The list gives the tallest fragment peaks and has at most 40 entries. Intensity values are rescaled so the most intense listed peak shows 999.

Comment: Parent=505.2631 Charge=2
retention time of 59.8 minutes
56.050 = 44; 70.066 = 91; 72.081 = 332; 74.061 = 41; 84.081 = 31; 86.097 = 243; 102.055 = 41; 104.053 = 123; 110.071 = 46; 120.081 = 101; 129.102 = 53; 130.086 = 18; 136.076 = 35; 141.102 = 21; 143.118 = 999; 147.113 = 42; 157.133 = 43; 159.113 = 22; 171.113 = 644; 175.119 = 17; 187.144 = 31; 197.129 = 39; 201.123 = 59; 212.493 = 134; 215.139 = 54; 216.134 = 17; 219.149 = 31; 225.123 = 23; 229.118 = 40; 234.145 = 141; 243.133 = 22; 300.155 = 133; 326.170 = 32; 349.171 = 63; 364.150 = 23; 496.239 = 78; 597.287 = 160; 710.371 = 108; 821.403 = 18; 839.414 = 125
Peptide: AVELTFDSK (prob. 0.99)
Theoretical neutral mass: 1008.5128 Da
Precursor mass error: -1.1 ppm
Intensity explained: 85%
Observed mass: 1008.512 Da
Order not shown by the fragments: A1-V2
Fragment annotation: V immonium = 72.081; T immonium = 74.061; K-NH3 immonium = 84.081; L/I immonium = 86.097; E immonium = 102.055; F immonium = 120.081; y1-H2O = 129.102; y1-NH3 = 130.086; a2 = 143.118; y1 = 147.113; b2 = 171.113; LT-CO internal = 187.144; LT-H2O internal = 197.129; VE-CO internal = 201.123; LT internal = 215.139; y2-H2O = 216.134; EL-H2O internal = 225.123; VE internal = 229.118; y2 = 234.145; EL internal = 243.133; b3 = 300.155; y3 = 349.171; TFD internal = 364.150; y4 = 496.239; y5 = 597.287; y6 = 710.371; y7-H2O = 821.403; y7 = 839.414

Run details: The biological source of the sample is Cryptococcus neoformans VNI. Sample conditions: strain: clinical isolate 2807 (VNI); material: cytoplasmic protein extract of yeast cells; medium: minimal medium. The protease here was trypsin. Mass spectrometer used: Q Exactive HF.